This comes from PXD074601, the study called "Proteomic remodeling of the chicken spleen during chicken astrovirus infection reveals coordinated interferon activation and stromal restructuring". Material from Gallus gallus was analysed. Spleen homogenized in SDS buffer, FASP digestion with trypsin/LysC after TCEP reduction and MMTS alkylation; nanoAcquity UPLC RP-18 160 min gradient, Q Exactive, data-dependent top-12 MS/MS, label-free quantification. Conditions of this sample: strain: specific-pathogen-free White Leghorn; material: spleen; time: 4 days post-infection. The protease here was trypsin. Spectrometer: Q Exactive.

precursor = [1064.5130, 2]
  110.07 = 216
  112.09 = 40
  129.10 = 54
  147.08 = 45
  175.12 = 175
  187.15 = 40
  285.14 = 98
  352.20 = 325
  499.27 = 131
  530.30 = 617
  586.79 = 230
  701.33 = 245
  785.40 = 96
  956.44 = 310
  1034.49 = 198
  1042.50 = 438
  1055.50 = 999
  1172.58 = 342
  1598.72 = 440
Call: TIHFVEGGDAGNREDQINR
Certainty: highly likely, 90%
Mods: none
Elemental formula: C88H138N30O32
Error: +1.0 ppm
Share of listed intensity explained: 84%
Protein: Large ribosomal subunit protein uL30 (RPL7, Q5ZJ56)
Protein positions: 222-240
Protein's organism: Gallus gallus
Stretches of unproven order: T1-H3, V5-E6, G7-D9, A10-D15, Q16-N18
Assigned peaks:
- Imm-H, 110.07
- Imm-R-NH3, 112.09
- y_1, 175.12
- a_2, 187.15
- int HF, 285.14
- b_3, 352.20
- b_4, 499.27
- y_4, 530.30
- y_10++, 586.79
- y_13++, 701.33
- b_9, 956.44
- precursor-H2O++, 1055.50
- y_10, 1172.58
- b_15, 1598.72